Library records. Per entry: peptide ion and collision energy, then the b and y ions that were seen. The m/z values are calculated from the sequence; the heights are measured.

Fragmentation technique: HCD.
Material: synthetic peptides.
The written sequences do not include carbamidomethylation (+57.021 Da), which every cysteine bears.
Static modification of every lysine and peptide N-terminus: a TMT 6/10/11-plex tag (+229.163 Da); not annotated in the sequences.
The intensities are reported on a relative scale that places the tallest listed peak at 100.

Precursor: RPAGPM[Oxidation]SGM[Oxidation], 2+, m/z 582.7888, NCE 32
166.053   91 y(1)
223.075   56 y(2)
306.195   11 b(4)++
310.107   41 y(3)
354.721   25 b(5)++
386.271   100 b(1)
428.239   39 b(6)++
471.755   35 b(7)++
500.266   75 b(8)++
554.195   17 y(5)
554.361   31 b(3)
611.216   16 y(6)
611.383   31 b(4)
779.306   23 y(8)
855.471   16 b(6)
999.524   14 b(8)

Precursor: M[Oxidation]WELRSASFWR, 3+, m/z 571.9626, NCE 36
175.119   31 y(1)
361.198   3 y(2)
377.206   3 b(1)
455.238   2 y(7)++
481.260   2 b(5)++
508.267   4 y(3)
511.780   100 y(8)++
524.776   1 b(6)++
563.285   4 b(2)
576.301   2 y(9)++
595.299   12 y(4)
603.811   6 b(8)++
666.336   11 y(5)
669.341   8 y(10)++
677.345   6 b(9)++
692.328   10 b(3)
753.368   27 y(6)
770.384   2 b(10)++
805.412   1 b(4)

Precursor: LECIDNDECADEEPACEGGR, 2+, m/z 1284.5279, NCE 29
175.119   7 y(1)
232.140   3 y(2)
289.162   28 y(3)
343.254   28 b(1)
418.204   10 y(4)
472.297   41 b(2)
578.235   10 y(5)
632.328   21 b(3)
649.272   3 y(6)
745.412   18 b(4)
746.325   100 y(7)
860.439   96 b(5)
875.368   31 y(8)
974.481   14 b(6)
1004.410   89 y(9)
1089.508   67 b(7)
1119.437   14 y(10)
1190.474   13 y(11)
1218.551   24 b(8)
1350.505   21 y(12)
1378.582   11 b(9)
1449.619   12 b(10)
1479.547   49 y(13)
1564.646   59 b(11)
1594.574   8 y(14)
1693.688   18 b(12)
1708.617   48 y(15)
1822.731   40 b(13)
1936.728   5 y(17)
1990.821   3 b(15)

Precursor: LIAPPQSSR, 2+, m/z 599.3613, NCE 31
175.119   19 y(1)
262.151   3 y(2)
336.177   2 y(6)++
343.254   60 b(1)
349.183   3 y(3)
456.338   53 b(2)
527.375   100 b(3)
574.294   7 y(5)
624.428   7 b(4)
671.347   72 y(6)
742.384   60 y(7)
849.540   12 b(6)
855.468   78 y(8)
936.572   5 b(7)
1023.604   9 b(8)

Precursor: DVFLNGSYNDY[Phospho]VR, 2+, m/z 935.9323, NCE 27
175.119   82 y(1)
274.187   11 y(2)
345.197   91 b(1)
444.266   90 b(2)
517.217   100 y(3)
591.334   67 b(3)
704.418   93 b(4)
746.287   24 y(5)
818.461   65 b(5)
875.482   28 b(6)
962.514   27 b(7)
996.382   26 y(7)
1053.404   60 y(8)
1125.578   16 b(8)
1167.447   58 y(9)
1280.531   33 y(10)
1354.648   47 b(10)
1427.599   51 y(11)
1526.667   36 y(12)
1696.746   12 b(12)

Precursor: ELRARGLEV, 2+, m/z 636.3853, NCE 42
118.086   14 y(1)
247.129   7 y(2)
359.213   99 b(1)
360.213   13 y(3)
428.272   43 b(5)++
456.782   30 b(6)++
457.283   92 y(8)++
472.297   34 b(2)
513.325   37 b(7)++
573.336   18 y(5)
577.846   100 b(8)++
644.373   37 y(6)
699.435   20 b(4)
913.558   26 y(8)

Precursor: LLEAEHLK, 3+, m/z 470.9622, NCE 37
313.713   34 y(3)++
343.254   21 b(1)
376.276   85 y(1)
378.234   2 y(4)++
413.753   2 y(5)++
456.338   23 b(2)
461.763   19 b(6)++
478.274   1 y(6)++
489.360   100 y(2)
518.305   2 b(7)++
534.816   3 y(7)++
585.381   61 b(3)
626.419   17 y(3)
656.418   48 b(4)
755.461   4 y(4)
785.461   75 b(5)
826.498   3 y(5)
922.520   3 b(6)
955.541   1 y(6)

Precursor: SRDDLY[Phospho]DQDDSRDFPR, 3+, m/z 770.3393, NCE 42
175.119   54 y(1)
237.155   3 b(2)++
272.172   31 y(2)
294.669   12 b(3)++
317.202   7 b(1)
345.688   3 y(5)++
352.182   52 b(4)++
389.204   100 y(6)++
408.724   7 b(5)++
419.240   93 y(3)
446.717   28 y(7)++
473.303   9 b(2)
504.231   3 y(8)++
530.239   7 b(6)++
534.267   17 y(4)
568.260   21 y(9)++
587.753   13 b(7)++
588.330   11 b(3)
625.773   2 y(10)++
651.782   2 b(8)++
703.357   17 b(4)
709.295   5 b(9)++
766.809   2 b(10)++
777.400   5 y(6)
803.830   2 y(12)++
816.441   2 b(5)
888.375   2 b(12)++
892.427   2 y(7)
945.889   2 b(13)++
996.908   1 y(15)++
1007.454   1 y(8)
1019.423   2 b(14)++
1059.471   2 b(6)
1174.498   4 b(7)
1417.583   2 b(9)
1532.610   1 b(10)

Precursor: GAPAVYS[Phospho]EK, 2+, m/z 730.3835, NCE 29
287.192   19 b(1)
358.229   100 b(2)
376.276   35 y(1)
455.282   4 b(3)
505.318   36 y(2)
526.319   18 b(4)
625.387   30 b(5)
788.450   11 b(6)
1102.538   8 y(7)